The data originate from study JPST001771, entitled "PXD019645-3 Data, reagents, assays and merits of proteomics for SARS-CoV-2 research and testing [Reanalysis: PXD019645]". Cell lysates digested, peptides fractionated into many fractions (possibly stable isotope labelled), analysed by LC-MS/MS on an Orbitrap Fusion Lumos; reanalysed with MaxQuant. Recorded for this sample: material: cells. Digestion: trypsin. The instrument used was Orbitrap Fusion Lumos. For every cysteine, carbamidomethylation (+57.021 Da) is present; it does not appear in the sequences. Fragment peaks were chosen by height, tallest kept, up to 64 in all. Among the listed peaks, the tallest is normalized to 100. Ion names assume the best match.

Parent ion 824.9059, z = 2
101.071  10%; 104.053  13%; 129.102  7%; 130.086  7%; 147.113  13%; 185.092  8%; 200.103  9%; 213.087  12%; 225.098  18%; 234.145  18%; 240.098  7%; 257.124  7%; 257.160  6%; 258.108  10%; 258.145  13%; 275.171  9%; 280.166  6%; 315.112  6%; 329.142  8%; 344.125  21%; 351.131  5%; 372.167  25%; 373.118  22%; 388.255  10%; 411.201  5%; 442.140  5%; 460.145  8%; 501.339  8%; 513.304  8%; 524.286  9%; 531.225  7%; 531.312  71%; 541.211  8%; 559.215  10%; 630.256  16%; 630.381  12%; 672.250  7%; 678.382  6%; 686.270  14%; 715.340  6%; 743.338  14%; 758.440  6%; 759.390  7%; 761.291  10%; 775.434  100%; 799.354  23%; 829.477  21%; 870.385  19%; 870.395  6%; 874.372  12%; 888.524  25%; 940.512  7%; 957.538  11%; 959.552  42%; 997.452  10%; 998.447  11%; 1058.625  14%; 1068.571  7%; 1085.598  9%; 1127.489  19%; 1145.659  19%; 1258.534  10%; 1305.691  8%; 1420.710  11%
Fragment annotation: 147.113 [y1], 234.145 [y2], 531.312 [y5], 678.382 [y6], 775.434 [y7], 888.524 [y8], 959.552 [y9], 1058.625 [y10], 1145.659 [y11], 1305.691 [y12], 1420.710 [y13], 759.390 [y14++], 344.125 [b3], 761.291 [b7], 874.372 [b8], 129.102 [y1-H2O], 130.086 [y1-NH3], 513.304 [y5-H2O], 672.250 [b6-H2O], 185.092 [int(PS)], 213.087 [int(PD)], 258.145 [int(SVA)], 373.118 [int(PDC)], 559.215 [int(PDCSV)], 630.256 [int(PDCSVA)], 104.053 [immonium M]
Peptide: MPDCSVALPFPSISK - 99%
Monoisotopic mass: 1647.8001 Da
Intensity explained: 56%
Bonds covered: 12 of 14
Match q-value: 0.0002
Stretches of unproven order: P11-I13